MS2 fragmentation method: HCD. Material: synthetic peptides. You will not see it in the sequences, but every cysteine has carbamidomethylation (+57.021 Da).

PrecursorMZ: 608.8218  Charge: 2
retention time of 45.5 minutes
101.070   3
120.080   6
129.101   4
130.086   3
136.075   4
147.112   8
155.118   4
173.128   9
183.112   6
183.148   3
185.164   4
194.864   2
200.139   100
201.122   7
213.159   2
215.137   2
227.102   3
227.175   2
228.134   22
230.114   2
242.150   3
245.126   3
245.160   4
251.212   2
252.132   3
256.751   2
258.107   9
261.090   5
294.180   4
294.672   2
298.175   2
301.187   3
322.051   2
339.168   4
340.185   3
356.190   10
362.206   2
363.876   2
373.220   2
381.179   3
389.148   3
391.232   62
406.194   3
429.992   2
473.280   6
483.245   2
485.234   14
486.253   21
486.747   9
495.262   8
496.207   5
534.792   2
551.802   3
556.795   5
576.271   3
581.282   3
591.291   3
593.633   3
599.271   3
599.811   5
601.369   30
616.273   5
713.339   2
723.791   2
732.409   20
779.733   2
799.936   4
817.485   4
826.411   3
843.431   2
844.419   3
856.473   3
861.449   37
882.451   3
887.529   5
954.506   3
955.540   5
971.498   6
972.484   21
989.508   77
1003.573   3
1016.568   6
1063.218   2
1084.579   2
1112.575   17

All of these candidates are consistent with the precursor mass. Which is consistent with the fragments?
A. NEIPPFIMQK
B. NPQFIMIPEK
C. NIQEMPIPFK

NIQEMPIPFK, labeled C. For the b and y ions, the match counts are 2 for A, 2 for B and 15 for C.

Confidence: confident
Fragment annotation: 101.070 -> Q immonium, 120.080 -> F immonium, 129.101 -> y(1)-H2O, 130.086 -> y(1)-NH3, 147.112 -> y(1), 200.139 -> a(2), 228.134 -> b(2), 230.114 -> int(QE-CO), 242.150 -> int(IQ), 245.126 -> int(PF), 258.107 -> int(QE), 261.090 -> int(EM), 294.180 -> y(2), 301.187 -> y(5)^2+, 339.168 -> b(3)-NH3, 356.190 -> b(3), 373.220 -> y(3)-H2O, 389.148 -> int(QEM), 391.232 -> y(3), 485.234 -> b(4), 486.253 -> y(8)-H2O^2+, 486.747 -> y(8)-NH3^2+, 495.262 -> y(8)^2+, 551.802 -> y(9)^2+, 599.811 -> p-H2O^2+, 601.369 -> y(5), 616.273 -> b(5), 732.409 -> y(6), 826.411 -> b(7), 844.419 -> y(7)-NH3, 861.449 -> y(7), 971.498 -> y(8)-H2O, 972.484 -> y(8)-NH3, 989.508 -> y(8), 1084.579 -> y(9)-H2O